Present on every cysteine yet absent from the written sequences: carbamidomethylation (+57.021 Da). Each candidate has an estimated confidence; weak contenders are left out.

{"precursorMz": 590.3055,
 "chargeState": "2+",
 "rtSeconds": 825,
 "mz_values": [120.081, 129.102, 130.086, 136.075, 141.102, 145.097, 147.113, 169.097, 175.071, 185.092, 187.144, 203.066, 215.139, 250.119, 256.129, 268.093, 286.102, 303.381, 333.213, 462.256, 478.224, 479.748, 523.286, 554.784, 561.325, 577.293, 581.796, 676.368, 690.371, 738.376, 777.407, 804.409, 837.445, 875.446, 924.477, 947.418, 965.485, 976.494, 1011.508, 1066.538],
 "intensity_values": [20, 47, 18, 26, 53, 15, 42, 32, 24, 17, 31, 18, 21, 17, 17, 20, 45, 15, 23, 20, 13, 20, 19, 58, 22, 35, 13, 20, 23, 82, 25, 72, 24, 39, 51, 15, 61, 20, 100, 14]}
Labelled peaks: y1 +K 147.11; y5 523.29; y7 +SQ 738.38; y8 +V 837.45; y9 +S 924.48; y10 +S 1011.51; y11²⁺ +P 554.78; b2 +AP 169.10; b3 +S 256.13; y1-H2O 129.10; y1-NH3 130.09; a2 141.10; int. SS 175.07; int. PS 185.09; imm F 120.08
Peptide: APSSVSQTGFAK
Conf.: 99%
PTMs: none
Chemical formula: C51H82N14O18
Monoisotopic mass: 1178.5932 Da
Precursor mass error: +2.8 ppm
Intensity explained: 48%
Cleavages seen: 7 of 11
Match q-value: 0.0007
Measured neutral mass: 1178.596 Da

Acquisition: The digesting enzyme was trypsin. Fragmentation: HCD.